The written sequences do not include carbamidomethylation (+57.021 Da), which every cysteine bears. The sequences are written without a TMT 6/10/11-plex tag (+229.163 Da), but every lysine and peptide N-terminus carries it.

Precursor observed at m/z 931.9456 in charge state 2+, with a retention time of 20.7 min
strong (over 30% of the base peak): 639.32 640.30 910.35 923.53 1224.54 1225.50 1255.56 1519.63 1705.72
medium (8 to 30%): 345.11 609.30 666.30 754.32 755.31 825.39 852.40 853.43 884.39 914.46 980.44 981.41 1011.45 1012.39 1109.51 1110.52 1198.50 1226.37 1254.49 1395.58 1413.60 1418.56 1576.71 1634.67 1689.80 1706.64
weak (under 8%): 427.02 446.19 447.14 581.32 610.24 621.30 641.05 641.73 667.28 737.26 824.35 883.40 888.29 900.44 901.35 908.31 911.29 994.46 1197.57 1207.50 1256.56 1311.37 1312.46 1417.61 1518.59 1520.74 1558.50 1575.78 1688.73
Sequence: DTYGWQEDSTYIR
Confidence: firm
Chemical formula: C80[13C]4H120N19[15N]O28 | Mass error: +4.3 ppm | Matched intensity: 35% | Bond coverage: 10 of 12 | Protein's organism: Escherichia coli | Precursor neutral mass: 1861.877 Da
Fragment ions:
345.11 b1
446.19 b2
581.32 a3
609.30 b3
621.30 y5-H2O
639.32 y5
666.30 b4
667.28 b4 13C
737.26 y6-NH3
754.32 y6
824.35 a5
852.40 b5
883.40 y7
980.44 b6
994.46 y8-NH3
1011.45 y8
1109.51 b7
1197.57 y9
1207.50 b8-NH3
1224.54 b8
1254.49 y10
1395.58 b10-NH3
1417.61 y11
1518.59 y12
1558.50 b11-NH3
1575.78 b11
1688.73 b12

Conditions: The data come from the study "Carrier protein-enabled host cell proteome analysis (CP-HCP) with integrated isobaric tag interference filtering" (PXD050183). The sample was sourced from Escherichia coli. Experimental condition: strain: DH5-alpha; material: cell lysate digest; medium: LB broth. enzyme=trypsin. The instrument was Orbitrap Fusion, and the fragmentation method was CID. The fragment scans are low resolution (about ±0.5 m/z).